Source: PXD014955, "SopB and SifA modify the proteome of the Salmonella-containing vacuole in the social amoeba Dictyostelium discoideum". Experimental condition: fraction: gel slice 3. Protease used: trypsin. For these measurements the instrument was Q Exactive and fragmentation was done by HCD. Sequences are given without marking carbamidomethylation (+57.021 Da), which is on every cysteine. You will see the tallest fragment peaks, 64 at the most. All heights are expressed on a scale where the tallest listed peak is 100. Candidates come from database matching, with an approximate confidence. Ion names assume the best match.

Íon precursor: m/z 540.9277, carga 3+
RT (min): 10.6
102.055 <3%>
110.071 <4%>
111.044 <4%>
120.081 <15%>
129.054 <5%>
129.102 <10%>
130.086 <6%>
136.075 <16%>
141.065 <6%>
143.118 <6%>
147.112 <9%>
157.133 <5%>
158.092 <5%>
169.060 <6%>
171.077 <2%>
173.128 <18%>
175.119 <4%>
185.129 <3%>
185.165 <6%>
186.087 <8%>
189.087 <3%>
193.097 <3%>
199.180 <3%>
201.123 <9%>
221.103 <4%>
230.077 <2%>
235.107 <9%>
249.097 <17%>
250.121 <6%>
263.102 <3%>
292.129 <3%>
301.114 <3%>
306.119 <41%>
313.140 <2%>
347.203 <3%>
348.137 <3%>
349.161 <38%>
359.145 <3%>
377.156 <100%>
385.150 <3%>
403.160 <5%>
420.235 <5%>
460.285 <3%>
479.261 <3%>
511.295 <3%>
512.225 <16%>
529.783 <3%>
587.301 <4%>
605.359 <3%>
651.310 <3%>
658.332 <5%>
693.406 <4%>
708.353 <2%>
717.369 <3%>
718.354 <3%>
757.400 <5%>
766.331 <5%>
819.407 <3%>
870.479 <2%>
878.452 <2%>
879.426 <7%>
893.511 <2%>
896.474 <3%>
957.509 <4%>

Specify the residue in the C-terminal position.
Residue: lysine (K).

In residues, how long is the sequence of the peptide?
The peptide has 14 residues.

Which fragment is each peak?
{"y1 +K": 147.112, "y4 +HQV": 511.295, "y5 +M(ox)": 658.332, "y6 +V": 757.400, "y7 +L": 870.479, "y8 +S": 957.509, "y8++": 479.261, "y9++ +T": 529.783, "y10++ +D": 587.301, "y12++ +DF": 718.354, "b2 +AN": 186.087, "b3 +D": 301.114, "y1-H2O": 129.102, "y1-NH3": 130.086, "y6-CH4SO": 693.406, "y8-CH4SO": 893.511, "b2-NH3": 169.060, "a2": 158.092, "imm H": 110.071, "imm F": 120.081}

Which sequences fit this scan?
ANDFDTSLVM(ox)HQVK (0.99)

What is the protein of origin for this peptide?
Myosin ID heavy chain (myoD, P34109, Dictyostelium discoideum), residues 590 to 603.

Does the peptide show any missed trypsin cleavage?
No site was missed.

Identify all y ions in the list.
y1, y4, y5, y6, y7, y8, y9, y10 and y12.

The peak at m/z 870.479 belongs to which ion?
m/z 870.479 is y7: the last 7 residues (LVMHQVK), charge 1+.